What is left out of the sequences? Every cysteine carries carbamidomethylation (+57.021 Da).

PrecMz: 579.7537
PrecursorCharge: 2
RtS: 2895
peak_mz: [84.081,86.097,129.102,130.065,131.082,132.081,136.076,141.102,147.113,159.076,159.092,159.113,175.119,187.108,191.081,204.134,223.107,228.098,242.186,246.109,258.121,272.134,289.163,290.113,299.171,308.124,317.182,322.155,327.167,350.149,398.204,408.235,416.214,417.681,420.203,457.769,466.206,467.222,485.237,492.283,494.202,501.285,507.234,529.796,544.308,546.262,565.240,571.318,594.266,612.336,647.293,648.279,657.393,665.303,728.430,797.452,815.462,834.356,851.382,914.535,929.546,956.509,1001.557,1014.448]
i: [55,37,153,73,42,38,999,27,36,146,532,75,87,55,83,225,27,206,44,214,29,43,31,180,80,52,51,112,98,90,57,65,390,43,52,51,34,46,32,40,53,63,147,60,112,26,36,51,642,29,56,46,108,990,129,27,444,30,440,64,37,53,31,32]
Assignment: GSYWASSMNR
Certainty: very high, 99%
Alternatives: none in contention
Modified residues: none
Mass error: +0.4 ppm
Explained intensity: 64%
Bond coverage: 8 of 9
Organism: Segatella baroniae
Measured neutral mass: 1157.493 Da
Residues whose order the peaks leave open: G1-S2
Matched peaks:
| m/z | ion |
|---|---|
| 131.08 | int AS-28 |
| 136.08 | imm. Y |
| 159.08 | int AS |
| 159.09 | imm. W |
| 175.12 | y1 |
| 228.10 | int ASS-18 |
| 246.11 | int ASS |
| 258.12 | int WA |
| 272.13 | y2-17 |
| 289.16 | y2 |
| 290.11 | b3-18 |
| 308.12 | b3 |
| 322.16 | int YW-28 |
| 350.15 | int YW |
| 417.68 | y7-17^2 |
| 420.20 | y3 |
| 466.21 | a4 |
| 494.20 | b4 |
| 507.23 | y4 |
| 565.24 | b5 |
| 594.27 | y5 |
| 647.29 | y6-18 |
| 648.28 | y6-17 |
| 665.30 | y6 |
| 834.36 | y7-17 |
| 851.38 | y7 |
| 1014.45 | y8 |

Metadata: Organism of origin: Segatella baroniae B14. Recorded for this sample: strain: B14; material: cells; medium: M2-B. The protein sample was treated with trypsin for digestion. Spectra from Q Exactive HF, fragmentation method HCD.